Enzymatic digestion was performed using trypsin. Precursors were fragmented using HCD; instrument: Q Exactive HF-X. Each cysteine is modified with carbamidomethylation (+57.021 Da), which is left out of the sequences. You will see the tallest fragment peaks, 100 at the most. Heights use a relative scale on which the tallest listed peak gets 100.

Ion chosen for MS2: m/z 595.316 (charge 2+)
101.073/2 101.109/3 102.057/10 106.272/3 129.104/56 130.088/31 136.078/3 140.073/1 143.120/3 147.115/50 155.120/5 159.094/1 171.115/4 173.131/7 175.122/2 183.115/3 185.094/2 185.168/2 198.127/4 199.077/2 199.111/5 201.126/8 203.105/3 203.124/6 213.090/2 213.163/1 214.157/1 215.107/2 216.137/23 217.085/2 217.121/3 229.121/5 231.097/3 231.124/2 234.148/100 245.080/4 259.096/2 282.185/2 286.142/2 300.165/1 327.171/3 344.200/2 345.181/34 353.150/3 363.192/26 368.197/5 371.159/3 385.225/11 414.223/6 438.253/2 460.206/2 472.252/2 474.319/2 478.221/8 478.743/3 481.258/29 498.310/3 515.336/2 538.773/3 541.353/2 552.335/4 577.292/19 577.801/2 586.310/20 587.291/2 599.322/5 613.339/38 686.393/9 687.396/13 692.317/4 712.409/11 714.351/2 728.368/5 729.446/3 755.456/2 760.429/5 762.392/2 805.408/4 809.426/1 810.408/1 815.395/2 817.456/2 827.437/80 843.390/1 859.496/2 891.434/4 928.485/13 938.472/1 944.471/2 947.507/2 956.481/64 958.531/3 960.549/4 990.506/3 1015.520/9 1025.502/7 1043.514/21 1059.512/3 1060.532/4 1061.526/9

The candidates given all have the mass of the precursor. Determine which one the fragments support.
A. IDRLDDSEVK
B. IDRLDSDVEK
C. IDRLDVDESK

C (IDRLDVDESK). Ion matches (b and y): 13 for A, 12 for B and 19 for C.

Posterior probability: 0.99
Labelled peaks: 101.109 [immonium K], 102.057 [immonium E], 129.104 [y_1-H2O], 130.088 [y_1-NH3], 147.115 [y_1], 201.126 [a_2], 215.107 [DV internal], 216.137 [y_2-H2O], 217.085 [ES internal], 217.121 [y_2-NH3], 229.121 [b_2], 234.148 [y_2], 245.080 [DE internal], 345.181 [y_3-H2O], 363.192 [y_3], 368.197 [b_3-NH3], 385.225 [b_3], 414.223 [b_7++], 460.206 [y_4-H2O], 472.252 [y_8-H2O++], 478.221 [y_4], 478.743 [b_8++], 481.258 [y_8++], 498.310 [b_4], 538.773 [y_9++], 577.292 [y_5], 586.310 [parent-H2O++], 613.339 [b_5], 692.317 [y_6], 712.409 [b_6], 805.408 [y_7], 809.426 [b_7-H2O], 810.408 [b_7-NH3], 827.437 [b_7], 928.485 [a_8], 938.472 [b_8-H2O], 956.481 [b_8], 1015.520 [a_9], 1025.502 [b_9-H2O], 1043.514 [b_9], 1059.512 [y_9-NH3]